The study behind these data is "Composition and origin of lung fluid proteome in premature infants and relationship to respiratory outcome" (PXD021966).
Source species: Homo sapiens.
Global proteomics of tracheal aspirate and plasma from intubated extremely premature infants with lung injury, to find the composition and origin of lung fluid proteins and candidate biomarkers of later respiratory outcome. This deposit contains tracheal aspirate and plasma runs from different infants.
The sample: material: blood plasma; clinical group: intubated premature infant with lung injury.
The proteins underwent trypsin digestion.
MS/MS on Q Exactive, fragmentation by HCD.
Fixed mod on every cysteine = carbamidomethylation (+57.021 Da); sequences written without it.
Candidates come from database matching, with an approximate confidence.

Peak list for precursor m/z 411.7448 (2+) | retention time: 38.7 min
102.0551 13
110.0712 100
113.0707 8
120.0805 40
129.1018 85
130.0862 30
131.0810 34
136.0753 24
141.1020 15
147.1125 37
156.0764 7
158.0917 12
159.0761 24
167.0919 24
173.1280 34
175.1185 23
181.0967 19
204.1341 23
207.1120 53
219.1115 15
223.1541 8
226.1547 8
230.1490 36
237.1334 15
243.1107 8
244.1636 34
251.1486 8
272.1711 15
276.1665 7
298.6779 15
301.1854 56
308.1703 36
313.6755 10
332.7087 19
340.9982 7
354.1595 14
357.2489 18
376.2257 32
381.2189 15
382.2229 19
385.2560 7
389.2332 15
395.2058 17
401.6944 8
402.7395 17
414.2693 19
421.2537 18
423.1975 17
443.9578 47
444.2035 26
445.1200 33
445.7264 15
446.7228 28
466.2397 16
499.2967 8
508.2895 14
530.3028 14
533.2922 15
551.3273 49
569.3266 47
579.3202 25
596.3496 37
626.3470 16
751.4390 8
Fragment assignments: no ion series assigned
Best match: unassigned
Neutral mass: 821.475 Da